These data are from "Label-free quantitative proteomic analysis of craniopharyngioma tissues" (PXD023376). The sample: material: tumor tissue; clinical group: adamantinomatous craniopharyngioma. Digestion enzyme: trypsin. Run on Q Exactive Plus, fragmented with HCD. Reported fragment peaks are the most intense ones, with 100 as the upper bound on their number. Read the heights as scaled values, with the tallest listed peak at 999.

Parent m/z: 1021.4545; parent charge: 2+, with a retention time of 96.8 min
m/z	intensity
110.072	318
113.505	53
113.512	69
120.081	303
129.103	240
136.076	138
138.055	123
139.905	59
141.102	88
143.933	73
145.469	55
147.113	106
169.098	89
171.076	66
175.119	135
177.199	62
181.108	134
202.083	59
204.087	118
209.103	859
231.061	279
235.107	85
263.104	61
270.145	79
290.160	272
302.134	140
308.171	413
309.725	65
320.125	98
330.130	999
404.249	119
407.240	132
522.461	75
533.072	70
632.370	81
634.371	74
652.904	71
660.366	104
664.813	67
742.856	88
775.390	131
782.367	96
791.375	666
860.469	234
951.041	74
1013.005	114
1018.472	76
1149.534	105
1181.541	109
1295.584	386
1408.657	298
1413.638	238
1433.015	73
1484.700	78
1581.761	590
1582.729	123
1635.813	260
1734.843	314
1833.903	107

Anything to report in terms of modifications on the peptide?
The answer is yes: carbamidomethylation on C9.

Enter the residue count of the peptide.
17 amino acid residues.

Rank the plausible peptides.
DDVMPATYC(cam)EIDLDKEK, secure

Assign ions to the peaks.
129.103,y1-H2O
136.076,immonium Y
141.102,PA-CO internal
147.113,y1
169.098,PA internal
231.061,b2
270.145,PAT internal
302.134,a3
330.130,b3
404.249,y3
632.370,y5
742.856,y12^2
782.367,y13-H2O^2
791.375,y13^2
860.469,y7
1149.534,y9
1295.584,y10-NH3
1413.638,y11
1484.700,y12
1581.761,y13
Likely co-fragmented peptide: HAVVNLINYQDDAELATR [z=2] - y1 175.119, b2 209.103, b3 308.171, b4 407.240, b6 634.371, y6 660.366, y10 1181.541